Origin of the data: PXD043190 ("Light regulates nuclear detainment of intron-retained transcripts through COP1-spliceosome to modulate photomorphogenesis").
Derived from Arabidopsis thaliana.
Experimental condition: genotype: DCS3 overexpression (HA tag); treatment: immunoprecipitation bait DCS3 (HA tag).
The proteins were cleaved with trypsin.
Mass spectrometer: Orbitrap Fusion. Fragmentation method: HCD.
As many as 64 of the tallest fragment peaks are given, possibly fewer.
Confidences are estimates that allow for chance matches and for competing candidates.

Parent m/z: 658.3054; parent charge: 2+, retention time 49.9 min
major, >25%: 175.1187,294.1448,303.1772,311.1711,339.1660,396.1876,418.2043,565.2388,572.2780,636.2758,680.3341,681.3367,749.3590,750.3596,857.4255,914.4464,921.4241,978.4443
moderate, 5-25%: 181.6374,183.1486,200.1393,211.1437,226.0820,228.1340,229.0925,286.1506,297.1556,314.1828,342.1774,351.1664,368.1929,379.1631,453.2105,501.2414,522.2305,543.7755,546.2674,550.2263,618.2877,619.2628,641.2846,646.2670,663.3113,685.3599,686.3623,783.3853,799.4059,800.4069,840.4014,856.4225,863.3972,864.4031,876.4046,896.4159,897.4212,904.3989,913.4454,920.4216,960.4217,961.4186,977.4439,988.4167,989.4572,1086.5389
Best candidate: [Gln->pyro-Glu]-QNIGGNLAM[Oxidation]DQR, 0.99
PTMs: cyclisation to pyroglutamate on the N-terminus and oxidation on M9
Formula: C52H86N18O20S
Calculated monoisotopic mass: 1314.5986 Da
Matched intensity: 62%
Bonds covered: 10 of 11
Measured neutral mass: 1314.596 Da
Residues the ladder does not order: Q1-N2
Fragment assignments:
| m/z | ion |
|---|---|
| 175.1187 | y1 |
| 200.1393 | internal NI-CO |
| 226.0820 | b2 |
| 228.1340 | internal NI |
| 229.0925 | internal GGN |
| 286.1506 | y2-NH3 |
| 303.1772 | y2 |
| 311.1711 | a3 |
| 339.1660 | b3 |
| 342.1774 | internal NIGG |
| 368.1929 | a4 |
| 379.1631 | b4-NH3 |
| 396.1876 | b4 |
| 418.2043 | y3 |
| 453.2105 | b5 |
| 501.2414 | y4-CH4SO |
| 550.2263 | b6-NH3 |
| 565.2388 | y4 |
| 572.2780 | y5-CH4SO |
| 636.2758 | y5 |
| 663.3113 | b7-NH3 |
| 680.3341 | b7 |
| 685.3599 | y6-CH4SO |
| 749.3590 | y6 |
| 799.4059 | y7-CH4SO |
| 856.4225 | y8-CH4SO |
| 863.3972 | y7 |
| 913.4454 | y9-CH4SO |
| 920.4216 | y8 |
| 960.4217 | y9-NH3 |
| 977.4439 | y9 |